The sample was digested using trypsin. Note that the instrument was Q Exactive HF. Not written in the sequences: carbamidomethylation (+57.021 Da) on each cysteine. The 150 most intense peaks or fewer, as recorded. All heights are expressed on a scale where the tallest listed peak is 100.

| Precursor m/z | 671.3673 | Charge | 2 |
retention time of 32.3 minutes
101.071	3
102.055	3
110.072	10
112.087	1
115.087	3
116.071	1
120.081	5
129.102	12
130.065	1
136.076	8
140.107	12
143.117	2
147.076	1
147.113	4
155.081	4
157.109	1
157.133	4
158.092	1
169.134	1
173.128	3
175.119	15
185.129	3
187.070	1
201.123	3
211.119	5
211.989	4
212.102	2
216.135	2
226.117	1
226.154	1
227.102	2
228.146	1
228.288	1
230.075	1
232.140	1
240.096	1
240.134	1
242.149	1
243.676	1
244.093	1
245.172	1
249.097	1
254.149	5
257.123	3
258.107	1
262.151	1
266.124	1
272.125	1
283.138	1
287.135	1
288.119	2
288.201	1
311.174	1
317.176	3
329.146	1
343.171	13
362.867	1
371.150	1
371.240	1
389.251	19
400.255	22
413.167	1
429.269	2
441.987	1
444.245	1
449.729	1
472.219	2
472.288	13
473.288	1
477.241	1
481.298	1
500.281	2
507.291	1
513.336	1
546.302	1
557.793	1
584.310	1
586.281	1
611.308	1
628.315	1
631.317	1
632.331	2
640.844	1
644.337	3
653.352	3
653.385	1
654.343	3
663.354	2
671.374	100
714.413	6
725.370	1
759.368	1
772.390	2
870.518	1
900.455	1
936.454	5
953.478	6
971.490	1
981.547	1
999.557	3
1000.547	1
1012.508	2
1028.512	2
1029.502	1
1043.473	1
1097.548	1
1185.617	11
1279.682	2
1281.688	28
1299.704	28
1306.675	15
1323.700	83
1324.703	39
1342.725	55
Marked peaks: y1 at 175.119, y2 at 288.201, y3 at 389.251, y6 at 714.413, y7 at 870.518, y8 at 999.557, y8²⁺ at 500.281, y9²⁺ at 557.793, b2 at 228.146, b3 at 343.171, b4 at 472.219, b5 at 628.315, b6 at 725.370, b8 at 953.478, b8²⁺ at 477.241, b10²⁺ at 584.310, y1-H2O at 157.109, y1-NH3 at 158.092, y3-H2O at 371.240, y8-H2O at 981.547, y9-NH3 at 1097.548, b2-NH3 at 211.119, b8-NH3 at 936.454, Imm-E at 102.055, Imm-R-NH3 at 112.087
Best candidate: ARDERPLDTIR
Estimated confidence: very strong, 99%
Theoretical neutral mass: 1340.7161 Da
Matched intensity: 14%
Neutral mass: 1340.720 Da